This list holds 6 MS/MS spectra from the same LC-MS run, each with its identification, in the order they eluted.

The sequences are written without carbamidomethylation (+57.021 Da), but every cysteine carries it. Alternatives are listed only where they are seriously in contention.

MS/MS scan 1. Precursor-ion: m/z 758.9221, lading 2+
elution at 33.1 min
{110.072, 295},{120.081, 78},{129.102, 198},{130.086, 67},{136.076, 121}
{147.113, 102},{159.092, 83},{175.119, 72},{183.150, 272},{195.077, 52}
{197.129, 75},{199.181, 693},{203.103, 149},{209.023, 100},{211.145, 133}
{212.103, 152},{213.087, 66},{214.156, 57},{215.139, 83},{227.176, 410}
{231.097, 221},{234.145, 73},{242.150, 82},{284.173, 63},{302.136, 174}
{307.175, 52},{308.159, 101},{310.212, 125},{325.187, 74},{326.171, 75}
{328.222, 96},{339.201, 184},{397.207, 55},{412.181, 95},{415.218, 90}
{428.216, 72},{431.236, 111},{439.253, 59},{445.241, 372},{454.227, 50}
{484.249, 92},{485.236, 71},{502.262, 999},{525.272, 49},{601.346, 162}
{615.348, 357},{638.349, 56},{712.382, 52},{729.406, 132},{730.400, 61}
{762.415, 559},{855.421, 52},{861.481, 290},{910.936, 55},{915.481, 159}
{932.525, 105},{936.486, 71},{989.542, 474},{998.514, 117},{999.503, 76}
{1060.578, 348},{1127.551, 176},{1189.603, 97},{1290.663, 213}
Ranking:
- LLTEAGAVFIGPNSK (99%)
Theoretical neutral mass: 1515.8297 Da
Assigned peaks:
{110.072, 295} "unassigned",{120.081, 78} "F immonium",{129.102, 198} "y1-H2O",{130.086, 67} "y1-NH3",{136.076, 121} "unassigned"
{147.113, 102} "y1",{159.092, 83} "unassigned",{175.119, 72} "unassigned",{183.150, 272} "unassigned",{195.077, 52} "unassigned"
{197.129, 75} "internal-LT-H2O",{199.181, 693} "a2",{203.103, 149} "internal-TE-CO",{209.023, 100} "unassigned",{211.145, 133} "unassigned"
{212.103, 152} "internal-PN",{213.087, 66} "internal-TE-H2O",{214.156, 57} "unassigned",{215.139, 83} "internal-LT",{227.176, 410} "b2"
{231.097, 221} "internal-TE",{234.145, 73} "y2",{242.150, 82} "unassigned",{284.173, 63} "unassigned",{302.136, 174} "internal-TEA"
{307.175, 52} "unassigned",{308.159, 101} "unassigned",{310.212, 125} "b3-H2O",{325.187, 74} "unassigned",{326.171, 75} "unassigned"
{328.222, 96} "b3",{339.201, 184} "unassigned",{397.207, 55} "unassigned",{412.181, 95} "unassigned",{415.218, 90} "internal-LTEA"
{428.216, 72} "y4-NH3",{431.236, 111} "unassigned",{439.253, 59} "b4-H2O",{445.241, 372} "y4",{454.227, 50} "unassigned"
{484.249, 92} "y5-H2O",{485.236, 71} "y5-NH3",{502.262, 999} "y5",{525.272, 49} "unassigned",{601.346, 162} "unassigned"
{615.348, 357} "y6",{638.349, 56} "b7-H2O",{712.382, 52} "unassigned",{729.406, 132} "unassigned",{730.400, 61} "unassigned"
{762.415, 559} "y7",{855.421, 52} "unassigned",{861.481, 290} "y8",{910.936, 55} "unassigned",{915.481, 159} "unassigned"
{932.525, 105} "y9",{936.486, 71} "unassigned",{989.542, 474} "y10",{998.514, 117} "unassigned",{999.503, 76} "unassigned"
{1060.578, 348} "y11",{1127.551, 176} "unassigned",{1189.603, 97} "unassigned",{1290.663, 213} "y13"

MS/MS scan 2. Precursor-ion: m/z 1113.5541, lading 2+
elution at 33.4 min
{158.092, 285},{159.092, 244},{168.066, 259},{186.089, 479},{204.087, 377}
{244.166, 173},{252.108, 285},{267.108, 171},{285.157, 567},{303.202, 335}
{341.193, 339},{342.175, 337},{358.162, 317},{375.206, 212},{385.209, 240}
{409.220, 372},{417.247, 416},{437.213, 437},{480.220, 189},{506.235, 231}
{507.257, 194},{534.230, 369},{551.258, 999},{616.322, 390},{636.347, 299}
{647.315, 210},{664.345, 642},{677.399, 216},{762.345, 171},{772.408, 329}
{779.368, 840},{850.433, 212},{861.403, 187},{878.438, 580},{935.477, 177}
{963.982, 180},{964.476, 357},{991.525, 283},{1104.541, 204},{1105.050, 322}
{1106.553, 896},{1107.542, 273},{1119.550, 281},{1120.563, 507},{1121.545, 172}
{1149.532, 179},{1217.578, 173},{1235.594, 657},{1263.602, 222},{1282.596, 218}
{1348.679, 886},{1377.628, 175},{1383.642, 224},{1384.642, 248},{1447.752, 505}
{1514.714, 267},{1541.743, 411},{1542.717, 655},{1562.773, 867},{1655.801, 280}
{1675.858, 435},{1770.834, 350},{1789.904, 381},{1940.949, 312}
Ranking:
- IEDIQLHDLGEVEEVCVTK (90%)
Theoretical neutral mass: 2225.0886 Da
Assigned peaks:
{158.092, 285} "unassigned",{159.092, 244} "unassigned",{168.066, 259} "unassigned",{186.089, 479} "unassigned",{204.087, 377} "unassigned"
{244.166, 173} "unassigned",{252.108, 285} "unassigned",{267.108, 171} "unassigned",{285.157, 567} "unassigned",{303.202, 335} "unassigned"
{341.193, 339} "unassigned",{342.175, 337} "unassigned",{358.162, 317} "b3",{375.206, 212} "unassigned",{385.209, 240} "unassigned"
{409.220, 372} "unassigned",{417.247, 416} "unassigned",{437.213, 437} "unassigned",{480.220, 189} "unassigned",{506.235, 231} "unassigned"
{507.257, 194} "y4",{534.230, 369} "unassigned",{551.258, 999} "unassigned",{616.322, 390} "unassigned",{636.347, 299} "unassigned"
{647.315, 210} "unassigned",{664.345, 642} "unassigned",{677.399, 216} "unassigned",{762.345, 171} "unassigned",{772.408, 329} "unassigned"
{779.368, 840} "unassigned",{850.433, 212} "unassigned",{861.403, 187} "unassigned",{878.438, 580} "y15++",{935.477, 177} "unassigned"
{963.982, 180} "unassigned",{964.476, 357} "b8",{991.525, 283} "unassigned",{1104.541, 204} "p-H2O++",{1105.050, 322} "p-NH3++"
{1106.553, 896} "unassigned",{1107.542, 273} "unassigned",{1119.550, 281} "unassigned",{1120.563, 507} "unassigned",{1121.545, 172} "unassigned"
{1149.532, 179} "y10",{1217.578, 173} "unassigned",{1235.594, 657} "unassigned",{1263.602, 222} "b11",{1282.596, 218} "unassigned"
{1348.679, 886} "unassigned",{1377.628, 175} "unassigned",{1383.642, 224} "unassigned",{1384.642, 248} "unassigned",{1447.752, 505} "unassigned"
{1514.714, 267} "y13",{1541.743, 411} "unassigned",{1542.717, 655} "unassigned",{1562.773, 867} "unassigned",{1655.801, 280} "unassigned"
{1675.858, 435} "unassigned",{1770.834, 350} "unassigned",{1789.904, 381} "unassigned",{1940.949, 312} "unassigned"
Likely also present: NAVGIDLGTTYSCVGVFQHGK, 2+, precursor 1112.04. Ions: b3 285.157, y3 341.193, b4 342.175, y5 616.322, y7 772.408

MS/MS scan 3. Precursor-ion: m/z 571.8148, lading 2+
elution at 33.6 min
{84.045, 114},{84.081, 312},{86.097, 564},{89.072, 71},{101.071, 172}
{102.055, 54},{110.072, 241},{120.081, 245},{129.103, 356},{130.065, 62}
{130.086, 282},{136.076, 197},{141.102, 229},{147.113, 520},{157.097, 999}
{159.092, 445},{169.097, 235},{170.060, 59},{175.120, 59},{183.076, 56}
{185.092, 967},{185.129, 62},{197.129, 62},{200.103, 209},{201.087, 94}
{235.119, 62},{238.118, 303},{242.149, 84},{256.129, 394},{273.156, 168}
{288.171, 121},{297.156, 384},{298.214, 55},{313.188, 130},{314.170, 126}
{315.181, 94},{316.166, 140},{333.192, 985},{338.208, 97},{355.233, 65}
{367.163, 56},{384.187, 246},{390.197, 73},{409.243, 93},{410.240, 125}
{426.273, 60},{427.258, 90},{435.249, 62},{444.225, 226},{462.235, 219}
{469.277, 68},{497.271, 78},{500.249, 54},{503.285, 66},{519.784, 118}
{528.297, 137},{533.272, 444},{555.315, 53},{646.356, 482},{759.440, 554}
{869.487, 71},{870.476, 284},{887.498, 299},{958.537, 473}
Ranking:
- SPAQLLAEWK (99%)
Theoretical neutral mass: 1141.6132 Da
From protein: protein-disulfide reductase (M513_03305, A0A085MF70)
Protein's organism: Trichuris suis
Assigned peaks:
{84.045, 114} "E-H2O immonium",{84.081, 312} "K-NH3 immonium",{86.097, 564} "L/I immonium",{89.072, 71} "unassigned",{101.071, 172} "Q immonium"
{102.055, 54} "E immonium",{110.072, 241} "unassigned",{120.081, 245} "unassigned",{129.103, 356} "y1-H2O",{130.065, 62} "unassigned"
{130.086, 282} "y1-NH3",{136.076, 197} "unassigned",{141.102, 229} "internal-PA-CO",{147.113, 520} "y1",{157.097, 999} "a2"
{159.092, 445} "W immonium",{169.097, 235} "internal-PA",{170.060, 59} "unassigned",{175.120, 59} "unassigned",{183.076, 56} "internal-AE-H2O"
{185.092, 967} "b2",{185.129, 62} "internal-LA",{197.129, 62} "unassigned",{200.103, 209} "internal-AQ",{201.087, 94} "internal-AE"
{235.119, 62} "unassigned",{238.118, 303} "b3-H2O",{242.149, 84} "internal-QL",{256.129, 394} "b3",{273.156, 168} "unassigned"
{288.171, 121} "unassigned",{297.156, 384} "internal-PAQ",{298.214, 55} "internal-LLA",{313.188, 130} "internal-AQL",{314.170, 126} "internal-LAE"
{315.181, 94} "y2-H2O",{316.166, 140} "y2-NH3",{333.192, 985} "y2",{338.208, 97} "unassigned",{355.233, 65} "internal-QLL"
{367.163, 56} "b4-NH3",{384.187, 246} "b4",{390.197, 73} "unassigned",{409.243, 93} "unassigned",{410.240, 125} "internal-PAQL"
{426.273, 60} "internal-AQLL",{427.258, 90} "internal-LLAE",{435.249, 62} "y7-H2O++",{444.225, 226} "y3-H2O",{462.235, 219} "y3"
{469.277, 68} "a5",{497.271, 78} "b5",{500.249, 54} "internal-LAEW",{503.285, 66} "unassigned",{519.784, 118} "y9-NH3++"
{528.297, 137} "y9++",{533.272, 444} "y4",{555.315, 53} "unassigned",{646.356, 482} "y5",{759.440, 554} "y6"
{869.487, 71} "y7-H2O",{870.476, 284} "y7-NH3",{887.498, 299} "y7",{958.537, 473} "y8"

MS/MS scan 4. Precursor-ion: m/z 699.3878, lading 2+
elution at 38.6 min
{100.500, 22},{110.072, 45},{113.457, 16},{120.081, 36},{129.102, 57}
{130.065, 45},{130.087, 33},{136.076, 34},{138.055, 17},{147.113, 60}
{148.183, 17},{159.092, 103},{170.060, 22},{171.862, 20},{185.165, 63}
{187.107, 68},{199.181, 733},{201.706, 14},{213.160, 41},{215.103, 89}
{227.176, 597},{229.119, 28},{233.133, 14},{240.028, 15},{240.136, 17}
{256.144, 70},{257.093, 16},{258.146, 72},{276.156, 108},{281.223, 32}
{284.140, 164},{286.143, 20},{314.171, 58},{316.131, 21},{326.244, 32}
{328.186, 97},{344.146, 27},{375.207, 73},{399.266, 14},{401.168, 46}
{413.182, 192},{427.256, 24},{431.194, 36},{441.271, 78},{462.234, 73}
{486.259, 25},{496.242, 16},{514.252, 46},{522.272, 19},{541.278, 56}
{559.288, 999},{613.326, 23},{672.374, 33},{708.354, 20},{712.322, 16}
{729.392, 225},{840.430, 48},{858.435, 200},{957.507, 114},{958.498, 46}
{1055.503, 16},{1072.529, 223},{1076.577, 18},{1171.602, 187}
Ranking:
- LLVDVEGLPWEK (99%)
Theoretical neutral mass: 1396.7602 Da
Assigned peaks:
{100.500, 22} "unassigned",{110.072, 45} "unassigned",{113.457, 16} "unassigned",{120.081, 36} "unassigned",{129.102, 57} "y1-H2O"
{130.065, 45} "unassigned",{130.087, 33} "y1-NH3",{136.076, 34} "unassigned",{138.055, 17} "unassigned",{147.113, 60} "y1"
{148.183, 17} "unassigned",{159.092, 103} "W immonium",{170.060, 22} "unassigned",{171.862, 20} "unassigned",{185.165, 63} "internal-LV-CO"
{187.107, 68} "internal-VD-CO",{199.181, 733} "a2",{201.706, 14} "unassigned",{213.160, 41} "internal-LV",{215.103, 89} "internal-VD"
{227.176, 597} "b2",{229.119, 28} "internal-VE",{233.133, 14} "unassigned",{240.028, 15} "unassigned",{240.136, 17} "unassigned"
{256.144, 70} "internal-PW-CO",{257.093, 16} "unassigned",{258.146, 72} "y2-H2O",{276.156, 108} "y2",{281.223, 32} "unassigned"
{284.140, 164} "internal-PW",{286.143, 20} "unassigned",{314.171, 58} "internal-VDV",{316.131, 21} "internal-WE",{326.244, 32} "b3"
{328.186, 97} "internal-LVD",{344.146, 27} "internal-DVE",{375.207, 73} "unassigned",{399.266, 14} "unassigned",{401.168, 46} "internal-DVEG"
{413.182, 192} "internal-PWE",{427.256, 24} "internal-LVDV",{431.194, 36} "unassigned",{441.271, 78} "b4",{462.234, 73} "y3"
{486.259, 25} "unassigned",{496.242, 16} "unassigned",{514.252, 46} "unassigned",{522.272, 19} "unassigned",{541.278, 56} "y4-H2O"
{559.288, 999} "y4",{613.326, 23} "unassigned",{672.374, 33} "y5",{708.354, 20} "unassigned",{712.322, 16} "unassigned"
{729.392, 225} "y6",{840.430, 48} "y7-H2O",{858.435, 200} "y7",{957.507, 114} "y8",{958.498, 46} "unassigned"
{1055.503, 16} "y9-NH3",{1072.529, 223} "y9",{1076.577, 18} "unassigned",{1171.602, 187} "y10"

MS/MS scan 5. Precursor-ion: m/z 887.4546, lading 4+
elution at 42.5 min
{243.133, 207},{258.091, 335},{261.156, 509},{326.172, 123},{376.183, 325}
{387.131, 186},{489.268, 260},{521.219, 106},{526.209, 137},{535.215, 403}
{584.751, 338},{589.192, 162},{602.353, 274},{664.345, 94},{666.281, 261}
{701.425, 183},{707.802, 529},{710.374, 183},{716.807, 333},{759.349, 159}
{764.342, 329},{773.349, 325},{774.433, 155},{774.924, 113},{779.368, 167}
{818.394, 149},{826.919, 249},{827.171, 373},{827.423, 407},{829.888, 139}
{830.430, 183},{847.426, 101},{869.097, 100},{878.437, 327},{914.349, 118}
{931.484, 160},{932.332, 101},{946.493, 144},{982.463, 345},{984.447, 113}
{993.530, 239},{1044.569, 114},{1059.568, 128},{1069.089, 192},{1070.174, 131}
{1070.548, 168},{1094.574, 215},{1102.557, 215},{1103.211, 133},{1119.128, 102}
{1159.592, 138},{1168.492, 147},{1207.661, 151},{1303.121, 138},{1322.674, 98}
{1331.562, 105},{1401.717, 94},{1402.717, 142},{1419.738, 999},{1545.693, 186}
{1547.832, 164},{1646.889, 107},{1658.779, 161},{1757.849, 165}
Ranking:
- EIPCESDELTHVYTLIVKPDLTYEVLIDNK (90%)
Theoretical neutral mass: 3545.7851 Da
From protein: Calreticulin (M513_10576, A0A085LUB9)
Protein's organism: Trichuris suis
Assigned peaks:
{243.133, 207} "b2",{258.091, 335} "unassigned",{261.156, 509} "y2",{326.172, 123} "internal-PDL",{376.183, 325} "y3"
{387.131, 186} "internal-PCE",{489.268, 260} "y4",{521.219, 106} "unassigned",{526.209, 137} "unassigned",{535.215, 403} "unassigned"
{584.751, 338} "unassigned",{589.192, 162} "internal-PCESD",{602.353, 274} "y5",{664.345, 94} "unassigned",{666.281, 261} "unassigned"
{701.425, 183} "y6",{707.802, 529} "unassigned",{710.374, 183} "y12++",{716.807, 333} "unassigned",{759.349, 159} "unassigned"
{764.342, 329} "unassigned",{773.349, 325} "unassigned",{774.433, 155} "y13++",{774.924, 113} "unassigned",{779.368, 167} "unassigned"
{818.394, 149} "unassigned",{826.919, 249} "y28++++",{827.171, 373} "y28++++ M+1",{827.423, 407} "y28++++ M+2",{829.888, 139} "unassigned"
{830.430, 183} "unassigned",{847.426, 101} "unassigned",{869.097, 100} "unassigned",{878.437, 327} "unassigned",{914.349, 118} "unassigned"
{931.484, 160} "unassigned",{932.332, 101} "unassigned",{946.493, 144} "unassigned",{982.463, 345} "unassigned",{984.447, 113} "unassigned"
{993.530, 239} "y8",{1044.569, 114} "unassigned",{1059.568, 128} "unassigned",{1069.089, 192} "y18++",{1070.174, 131} "unassigned"
{1070.548, 168} "unassigned",{1094.574, 215} "y9",{1102.557, 215} "unassigned",{1103.211, 133} "unassigned",{1119.128, 102} "unassigned"
{1159.592, 138} "unassigned",{1168.492, 147} "unassigned",{1207.661, 151} "y10",{1303.121, 138} "unassigned",{1322.674, 98} "y11"
{1331.562, 105} "unassigned",{1401.717, 94} "y12-H2O",{1402.717, 142} "y12-NH3",{1419.738, 999} "y12",{1545.693, 186} "unassigned"
{1547.832, 164} "y13",{1646.889, 107} "y14",{1658.779, 161} "unassigned",{1757.849, 165} "unassigned"

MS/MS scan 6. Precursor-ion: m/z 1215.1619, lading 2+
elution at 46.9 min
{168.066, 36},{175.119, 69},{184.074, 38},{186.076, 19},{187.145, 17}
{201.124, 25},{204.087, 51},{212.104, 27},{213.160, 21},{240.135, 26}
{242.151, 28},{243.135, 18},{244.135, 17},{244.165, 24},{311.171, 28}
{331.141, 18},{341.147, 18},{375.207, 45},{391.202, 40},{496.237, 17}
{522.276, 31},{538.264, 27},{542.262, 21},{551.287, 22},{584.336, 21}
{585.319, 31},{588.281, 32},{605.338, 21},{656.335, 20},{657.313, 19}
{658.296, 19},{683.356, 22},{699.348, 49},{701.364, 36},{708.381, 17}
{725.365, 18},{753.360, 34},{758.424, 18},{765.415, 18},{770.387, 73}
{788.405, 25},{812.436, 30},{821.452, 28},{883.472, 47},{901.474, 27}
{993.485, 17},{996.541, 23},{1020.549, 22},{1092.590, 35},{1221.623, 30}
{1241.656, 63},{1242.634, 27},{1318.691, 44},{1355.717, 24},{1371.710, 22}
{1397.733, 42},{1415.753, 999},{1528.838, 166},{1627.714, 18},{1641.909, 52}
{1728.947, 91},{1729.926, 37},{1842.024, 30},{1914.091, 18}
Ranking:
- GSLQMALSLLPPEATVGLITFDR (90%)
Theoretical neutral mass: 2428.3036 Da
Assigned peaks:
{168.066, 36} "unassigned",{175.119, 69} "y1",{184.074, 38} "unassigned",{186.076, 19} "unassigned",{187.145, 17} "unassigned"
{201.124, 25} "internal-SL",{204.087, 51} "unassigned",{212.104, 27} "unassigned",{213.160, 21} "unassigned",{240.135, 26} "b3-H2O"
{242.151, 28} "internal-LQ",{243.135, 18} "unassigned",{244.135, 17} "unassigned",{244.165, 24} "unassigned",{311.171, 28} "unassigned"
{331.141, 18} "internal-QMA",{341.147, 18} "unassigned",{375.207, 45} "unassigned",{391.202, 40} "unassigned",{496.237, 17} "internal-PPEAT"
{522.276, 31} "unassigned",{538.264, 27} "y4",{542.262, 21} "unassigned",{551.287, 22} "unassigned",{584.336, 21} "unassigned"
{585.319, 31} "unassigned",{588.281, 32} "b6",{605.338, 21} "unassigned",{656.335, 20} "unassigned",{657.313, 19} "unassigned"
{658.296, 19} "unassigned",{683.356, 22} "b7-H2O",{699.348, 49} "unassigned",{701.364, 36} "b7",{708.381, 17} "y13++"
{725.365, 18} "unassigned",{753.360, 34} "unassigned",{758.424, 18} "unassigned",{765.415, 18} "unassigned",{770.387, 73} "b8-H2O"
{788.405, 25} "b8",{812.436, 30} "unassigned",{821.452, 28} "y7",{883.472, 47} "b9-H2O",{901.474, 27} "b9"
{993.485, 17} "unassigned",{996.541, 23} "b10-H2O",{1020.549, 22} "unassigned",{1092.590, 35} "y10",{1221.623, 30} "unassigned"
{1241.656, 63} "unassigned",{1242.634, 27} "unassigned",{1318.691, 44} "y12",{1355.717, 24} "unassigned",{1371.710, 22} "unassigned"
{1397.733, 42} "y13-H2O",{1415.753, 999} "y13",{1528.838, 166} "y14",{1627.714, 18} "unassigned",{1641.909, 52} "y15"
{1728.947, 91} "y16",{1729.926, 37} "unassigned",{1842.024, 30} "y17",{1914.091, 18} "unassigned"

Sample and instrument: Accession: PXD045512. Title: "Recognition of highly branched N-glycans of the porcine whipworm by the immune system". This sample is of Trichuris suis origin. The study characterises N-glycans of the porcine whipworm Trichuris suis and tests their recognition by lectins, C-reactive protein and infected pig sera using a natural glycan microarray. The deposited LC-MS/MS run is a proteomic identification of a selected SDS-PAGE gel band from worm material. The proteins had been digested by trypsin. MS instrument: Q Exactive.